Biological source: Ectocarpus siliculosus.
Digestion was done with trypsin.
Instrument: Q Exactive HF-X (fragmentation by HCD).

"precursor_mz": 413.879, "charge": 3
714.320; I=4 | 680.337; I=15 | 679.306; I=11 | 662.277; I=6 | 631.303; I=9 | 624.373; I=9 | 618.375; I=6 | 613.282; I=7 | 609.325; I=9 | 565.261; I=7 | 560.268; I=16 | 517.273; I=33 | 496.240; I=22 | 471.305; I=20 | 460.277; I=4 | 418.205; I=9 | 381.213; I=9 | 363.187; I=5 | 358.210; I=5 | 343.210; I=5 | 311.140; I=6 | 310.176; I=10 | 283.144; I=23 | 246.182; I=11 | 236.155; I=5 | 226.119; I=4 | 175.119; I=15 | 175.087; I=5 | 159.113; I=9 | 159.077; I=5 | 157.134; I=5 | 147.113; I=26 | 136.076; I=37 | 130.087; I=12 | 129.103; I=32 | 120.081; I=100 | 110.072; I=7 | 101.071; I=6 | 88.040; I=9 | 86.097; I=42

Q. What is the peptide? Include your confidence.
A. KASASDALDAYK
Confidence: 0.99

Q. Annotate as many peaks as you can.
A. 147.113 y1+; 310.176 y2+; 381.213 y3+; 496.240 y4+; 609.325 y5+; 358.210 b4+; 560.268 b6+; 631.303 b7+; 129.103 y1-H2O+; 130.087 y1-NH3+; 86.097 imm L/I; 88.040 imm D; 136.076 imm Y

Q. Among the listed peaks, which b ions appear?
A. b4, b6 and b7.

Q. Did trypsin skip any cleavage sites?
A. No cut occurred after K1, so the count is 1.

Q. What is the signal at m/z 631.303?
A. m/z 631.303 is labelled b7+, which refers to the first 7 residues (KASASDA), charge 1+.